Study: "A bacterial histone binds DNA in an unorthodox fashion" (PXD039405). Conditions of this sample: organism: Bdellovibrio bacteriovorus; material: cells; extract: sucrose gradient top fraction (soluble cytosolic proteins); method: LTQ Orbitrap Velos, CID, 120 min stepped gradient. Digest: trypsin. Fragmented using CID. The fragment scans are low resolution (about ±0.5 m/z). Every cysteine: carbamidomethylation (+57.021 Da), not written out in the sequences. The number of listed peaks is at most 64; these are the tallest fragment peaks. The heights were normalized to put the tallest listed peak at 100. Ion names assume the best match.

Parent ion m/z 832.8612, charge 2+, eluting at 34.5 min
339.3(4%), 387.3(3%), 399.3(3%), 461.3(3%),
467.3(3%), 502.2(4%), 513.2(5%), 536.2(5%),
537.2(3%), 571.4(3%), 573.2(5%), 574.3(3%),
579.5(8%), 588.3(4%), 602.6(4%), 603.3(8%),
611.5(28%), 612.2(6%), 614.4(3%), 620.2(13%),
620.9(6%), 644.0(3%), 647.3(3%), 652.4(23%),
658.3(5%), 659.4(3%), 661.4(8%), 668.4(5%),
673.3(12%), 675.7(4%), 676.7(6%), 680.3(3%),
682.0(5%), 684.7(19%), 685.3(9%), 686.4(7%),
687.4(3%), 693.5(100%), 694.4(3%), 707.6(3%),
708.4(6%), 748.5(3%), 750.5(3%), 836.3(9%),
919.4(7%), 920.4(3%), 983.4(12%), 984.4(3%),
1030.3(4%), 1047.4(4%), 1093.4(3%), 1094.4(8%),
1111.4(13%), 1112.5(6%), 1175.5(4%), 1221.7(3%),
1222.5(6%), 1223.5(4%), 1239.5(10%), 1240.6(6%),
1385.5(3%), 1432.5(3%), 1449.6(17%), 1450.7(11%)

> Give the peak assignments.
399.3: y3 +HDK, 513.2: y4 +N, 673.3: y5 +C, 836.3: y6 +Y, 983.4: y7 +M(+15.99), 1111.4: y8 +Q, 1239.5: y9 +Q, 620.2: y9^2, 1449.6: y11 +PI, 1093.4: y8-18, 1094.4: y8-17, 1222.5: y9-17, 611.5: y9-18^2, 1432.5: y11-17, 1385.5: b11-18, 693.5: b11-18^2, 984.4: y7 13C, 1112.5: y8 13C, 1223.5: y9-17 13C, 1240.6: y9 13C, 1450.7: y11 13C

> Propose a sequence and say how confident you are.
SQPIQQM(+15.99)YCNHDK
Probability correct: 99%

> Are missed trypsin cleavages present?
No.

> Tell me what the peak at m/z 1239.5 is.
For m/z 1239.5, the assignment is y9: the last 9 residues (QQMYCNHDK), charge 1+.

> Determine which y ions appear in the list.
y3, y4, y5, y6, y7, y8, y9 and y11.

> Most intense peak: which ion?
The signal at m/z 693.5 corresponds to b11-18^2, namely the first 11 residues (SQPIQQMYCNH), charge 2+ after loss of water.